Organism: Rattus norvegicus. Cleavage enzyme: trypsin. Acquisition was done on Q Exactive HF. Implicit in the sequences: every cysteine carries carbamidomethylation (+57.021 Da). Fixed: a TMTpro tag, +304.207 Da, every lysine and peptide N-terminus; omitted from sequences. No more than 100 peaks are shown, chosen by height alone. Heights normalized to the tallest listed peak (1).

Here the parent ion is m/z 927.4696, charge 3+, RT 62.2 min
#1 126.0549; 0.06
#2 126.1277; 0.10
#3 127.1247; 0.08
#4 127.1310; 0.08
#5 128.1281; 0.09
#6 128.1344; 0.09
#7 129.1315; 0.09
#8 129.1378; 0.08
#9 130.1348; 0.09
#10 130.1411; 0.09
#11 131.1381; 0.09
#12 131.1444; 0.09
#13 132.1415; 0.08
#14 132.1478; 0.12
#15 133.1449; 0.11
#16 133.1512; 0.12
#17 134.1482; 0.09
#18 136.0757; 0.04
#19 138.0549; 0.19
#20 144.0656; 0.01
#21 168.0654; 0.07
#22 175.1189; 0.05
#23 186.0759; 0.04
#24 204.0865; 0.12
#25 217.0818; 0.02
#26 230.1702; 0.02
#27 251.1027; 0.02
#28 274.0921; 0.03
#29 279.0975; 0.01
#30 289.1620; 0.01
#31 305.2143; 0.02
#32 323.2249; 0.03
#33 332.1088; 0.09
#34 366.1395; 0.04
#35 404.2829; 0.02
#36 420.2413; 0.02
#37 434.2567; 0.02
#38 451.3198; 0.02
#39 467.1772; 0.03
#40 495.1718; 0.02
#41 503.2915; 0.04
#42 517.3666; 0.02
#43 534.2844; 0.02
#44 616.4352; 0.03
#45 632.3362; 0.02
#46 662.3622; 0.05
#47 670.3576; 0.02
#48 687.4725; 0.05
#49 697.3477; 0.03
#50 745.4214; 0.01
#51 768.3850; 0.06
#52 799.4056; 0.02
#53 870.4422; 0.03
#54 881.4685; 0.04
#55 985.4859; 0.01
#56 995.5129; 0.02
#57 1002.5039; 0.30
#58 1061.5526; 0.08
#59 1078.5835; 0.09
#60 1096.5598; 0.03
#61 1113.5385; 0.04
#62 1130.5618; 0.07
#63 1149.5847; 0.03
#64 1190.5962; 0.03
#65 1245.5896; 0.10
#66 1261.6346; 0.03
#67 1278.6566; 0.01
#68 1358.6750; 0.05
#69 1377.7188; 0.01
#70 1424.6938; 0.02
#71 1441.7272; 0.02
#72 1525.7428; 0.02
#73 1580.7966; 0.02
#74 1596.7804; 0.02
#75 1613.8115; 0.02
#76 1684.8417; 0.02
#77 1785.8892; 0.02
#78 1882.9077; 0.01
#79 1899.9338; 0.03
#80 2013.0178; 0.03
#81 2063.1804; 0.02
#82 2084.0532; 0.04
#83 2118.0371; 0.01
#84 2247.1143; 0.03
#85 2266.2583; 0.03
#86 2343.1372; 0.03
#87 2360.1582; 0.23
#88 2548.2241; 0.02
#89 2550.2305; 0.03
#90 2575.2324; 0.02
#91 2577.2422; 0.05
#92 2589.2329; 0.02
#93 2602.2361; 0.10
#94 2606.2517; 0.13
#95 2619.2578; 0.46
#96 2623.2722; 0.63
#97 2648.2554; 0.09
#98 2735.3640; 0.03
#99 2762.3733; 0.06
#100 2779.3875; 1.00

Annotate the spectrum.
| m/z | ion |
|---|---|
| 175.1189 | y1 |
| 662.3622 | y5 |
| 1078.5835 | y8 |
| 1278.6566 | y10 |
| 1441.7272 | y11 |
| 1613.8115 | y13 |
| 1684.8417 | y14 |
| 1785.8892 | y15 |
| 1899.9338 | y16 |
| 2013.0178 | y17 |
| 2084.0532 | y18 |
| 2247.1143 | y19 |
| 420.2413 | b1 |
| 534.2844 | b2 |
| 697.3477 | b3 |
| 768.3850 | b4 |
| 881.4685 | b5 |
| 995.5129 | b6 |
| 1096.5598 | b7 |
| 1061.5526 | y8-NH3 |
| 1190.5962 | y9-NH3 |
| 1261.6346 | y10-NH3 |
| 1424.6938 | y11-NH3 |
| 1525.7428 | y12-NH3 |
| 1596.7804 | y13-NH3 |
| 1882.9077 | y16-NH3 |
| 2343.1372 | y20-H2O |
| 1149.5847 | b8-H2O |
| 136.0757 | imm(Y) |
| 305.2143 | cleaved tag |
| 126.1277 | reporter |
| 127.1247 | reporter |
| 127.1310 | reporter |
| 128.1281 | reporter |
| 128.1344 | reporter |
| 129.1315 | reporter |
| 129.1378 | reporter |
| 130.1348 | reporter |
| 130.1411 | reporter |
| 131.1381 | reporter |
| 131.1444 | reporter |
| 132.1415 | reporter |
| 132.1478 | reporter |
| 133.1449 | reporter |
| 133.1512 | reporter |
| 134.1482 | reporter |

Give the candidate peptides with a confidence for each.
N[Deamidated]NYALNTAATYAEPYRPVQYR
Reliability: 0.85
Runners-up: NN[Deamidated]YALNTAATYAEPYRPVQYR, probability 0.15